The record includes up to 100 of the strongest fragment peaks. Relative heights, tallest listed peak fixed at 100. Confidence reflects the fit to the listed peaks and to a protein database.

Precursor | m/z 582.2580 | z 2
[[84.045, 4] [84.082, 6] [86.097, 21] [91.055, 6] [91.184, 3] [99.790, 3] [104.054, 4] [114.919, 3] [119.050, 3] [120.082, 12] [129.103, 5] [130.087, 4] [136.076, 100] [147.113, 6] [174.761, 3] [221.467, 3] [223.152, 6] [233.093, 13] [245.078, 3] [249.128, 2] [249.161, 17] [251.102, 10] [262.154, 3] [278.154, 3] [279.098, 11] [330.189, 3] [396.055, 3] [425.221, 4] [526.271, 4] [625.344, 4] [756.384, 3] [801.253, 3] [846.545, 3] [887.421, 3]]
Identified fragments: 84.05 = Imm-E-H2O, 84.08 = Imm-K-NH3, 104.05 = Imm-M, 120.08 = Imm-F, 129.10 = y1-H2O, 130.09 = y1-NH3, 136.08 = Imm-Y, 147.11 = y1, 245.08 = internal-DE, 251.10 = a2, 278.15 = y2, 279.10 = b2, 425.22 = y3, 526.27 = y4, 625.34 = y5, 756.38 = y6
Proposed peptide: YDEMVTFMK (0.99)
Molecular formula: C52H78N10O16S2 | Explained intensity: 64% | Protein: 14-3-3 domain-containing protein (SMACR_04577, A0A8S9A2I6) | Species: Sordaria macrospora | Order not fixed by the main ion series: Y1-D2

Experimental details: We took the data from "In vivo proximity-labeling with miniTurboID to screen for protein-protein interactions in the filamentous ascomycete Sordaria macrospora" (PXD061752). The biological source of the sample is Sordaria macrospora. Recorded for this sample: material: mycelium, biotin affinity-enriched proteins; medium: Biomalt maize medium. The peptides come from proteins digested with trypsin. MS/MS acquired on Q Exactive HF. Peaks come from MaxQuant's processed lists, in which most multiply charged fragments are given as 1+.